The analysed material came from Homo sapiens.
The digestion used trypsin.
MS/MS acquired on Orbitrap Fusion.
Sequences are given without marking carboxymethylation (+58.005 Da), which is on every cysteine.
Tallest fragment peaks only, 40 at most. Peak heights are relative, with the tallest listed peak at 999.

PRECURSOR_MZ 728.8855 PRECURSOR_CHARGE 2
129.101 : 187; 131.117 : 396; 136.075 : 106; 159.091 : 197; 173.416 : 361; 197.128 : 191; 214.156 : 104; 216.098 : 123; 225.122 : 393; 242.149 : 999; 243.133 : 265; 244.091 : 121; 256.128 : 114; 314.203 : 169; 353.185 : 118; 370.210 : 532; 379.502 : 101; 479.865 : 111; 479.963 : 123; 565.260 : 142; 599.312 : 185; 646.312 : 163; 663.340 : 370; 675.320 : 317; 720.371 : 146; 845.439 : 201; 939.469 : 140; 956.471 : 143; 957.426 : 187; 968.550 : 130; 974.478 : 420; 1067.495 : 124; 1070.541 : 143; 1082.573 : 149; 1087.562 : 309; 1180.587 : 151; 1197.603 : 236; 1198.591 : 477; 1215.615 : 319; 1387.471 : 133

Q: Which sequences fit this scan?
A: LQQLEDKLNNEL
Posterior probability: 0.99
Close rivals: none close

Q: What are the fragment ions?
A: 214.16 -> a2; 216.10 -> internal-NE-CO; 225.12 -> b2-NH3; 242.15 -> b2; 243.13 -> y2-H2O; 244.09 -> internal-NE; 353.19 -> b3-NH3; 370.21 -> b3; 599.31 -> y10-H2O 2+; 663.34 -> b11 2+; 720.37 -> p-NH3 2+; 845.44 -> y7; 956.47 -> y8-H2O; 968.55 -> b8; 974.48 -> y8; 1070.54 -> y9-NH3; 1082.57 -> b9; 1087.56 -> y9; 1197.60 -> y10-H2O; 1198.59 -> y10-NH3; 1215.62 -> y10